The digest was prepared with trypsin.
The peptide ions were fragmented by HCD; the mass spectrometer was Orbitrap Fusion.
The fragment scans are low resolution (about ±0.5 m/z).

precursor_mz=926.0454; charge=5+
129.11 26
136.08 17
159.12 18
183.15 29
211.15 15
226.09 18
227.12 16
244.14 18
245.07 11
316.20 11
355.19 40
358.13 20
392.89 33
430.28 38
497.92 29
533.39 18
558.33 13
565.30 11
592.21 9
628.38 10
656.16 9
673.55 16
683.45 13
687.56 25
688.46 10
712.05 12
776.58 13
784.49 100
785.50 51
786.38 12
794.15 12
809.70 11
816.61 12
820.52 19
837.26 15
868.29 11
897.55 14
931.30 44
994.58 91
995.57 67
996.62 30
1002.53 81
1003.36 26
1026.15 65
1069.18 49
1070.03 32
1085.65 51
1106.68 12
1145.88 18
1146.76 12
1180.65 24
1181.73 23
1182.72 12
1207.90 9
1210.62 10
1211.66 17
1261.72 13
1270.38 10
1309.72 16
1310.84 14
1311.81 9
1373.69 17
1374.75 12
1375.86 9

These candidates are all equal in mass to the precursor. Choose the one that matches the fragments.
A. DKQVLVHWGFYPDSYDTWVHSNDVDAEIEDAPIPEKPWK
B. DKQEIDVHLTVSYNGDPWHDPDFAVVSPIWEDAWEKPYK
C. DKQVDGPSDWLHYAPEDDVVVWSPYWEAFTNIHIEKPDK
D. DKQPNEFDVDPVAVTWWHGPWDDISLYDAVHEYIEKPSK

Result: A, DKQVLVHWGFYPDSYDTWVHSNDVDAEIEDAPIPEKPWK. Ion types: b and y; matched: 29 for A, 6 for B, 4 for C and 8 for D.

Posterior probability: 99%
Peak labels:
| m/z | ion |
|---|---|
| 784.49 | y6 |
| 994.58 | y8 |
| 1002.53 | b25+++ |
| 995.57 | y8 isotope |
| 1026.15 | b26+++ |
| 1085.65 | y28+++ |
| 785.50 | y6 isotope |
| 1069.18 | b27+++ |
| 931.30 | y24+++ |
| 355.19 | b3-NH3 |
| 430.28 | y3 |
| 392.89 | y6++ |
| 497.92 | y8++ |
| 129.11 | y1-H2O |
| 687.56 | b11++ or y5 |
| 1180.65 | y10 |
| 820.52 | b7 |
| 533.39 | y9++ |
| 159.12 | W immonium |
| 226.09 | b2-H2O |
| 244.14 | b2 |
| 1145.88 | y20++ |
| 136.08 | Y immonium |
| 1373.69 | b11 |
| 1309.72 | y11 |
| 1310.84 | y11 isotope |
| 897.55 | y7 |
| 558.33 | y4 |
| 683.45 | b6 |
| 776.58 | y13++ |
| 1374.75 | b11 isotope |
| 712.05 | y12++ |
| 316.20 | y2-NH3 |
| 1210.62 | b10 |
| 1207.90 | y31+++ |